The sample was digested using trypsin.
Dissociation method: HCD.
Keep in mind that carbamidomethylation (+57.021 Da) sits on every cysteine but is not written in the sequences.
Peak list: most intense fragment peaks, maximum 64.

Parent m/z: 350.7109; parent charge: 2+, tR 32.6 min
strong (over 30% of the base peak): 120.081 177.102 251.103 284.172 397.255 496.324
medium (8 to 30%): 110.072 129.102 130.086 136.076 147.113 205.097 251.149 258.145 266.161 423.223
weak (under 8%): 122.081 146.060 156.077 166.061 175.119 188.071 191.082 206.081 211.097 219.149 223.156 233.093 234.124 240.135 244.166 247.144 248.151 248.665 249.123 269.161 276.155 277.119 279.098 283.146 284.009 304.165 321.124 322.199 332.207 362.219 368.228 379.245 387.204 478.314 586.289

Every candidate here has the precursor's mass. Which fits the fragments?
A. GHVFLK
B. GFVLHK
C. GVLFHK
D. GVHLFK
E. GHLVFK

Choose B, GFVLHK. Series b and y, matched ions: 2 for A, 8 for B, 3 for C, 2 for D and 2 for E.

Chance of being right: 98%
Labelled peaks:
imm(H): 110.072
imm(F): 120.081
y_1-18: 129.102
y_1-17: 130.086
y_1: 147.113
a_2: 177.102
b_2: 205.097
int FV-28: 219.149
int LH-28: 223.156
int FV: 247.144
y_4(2+): 248.665
int LH: 251.149
y_2-18: 266.161
y_2: 284.172
b_3: 304.165
y_5(2+): 322.199
y_3-18: 379.245
y_3: 397.255
y_4-18: 478.314
y_4: 496.324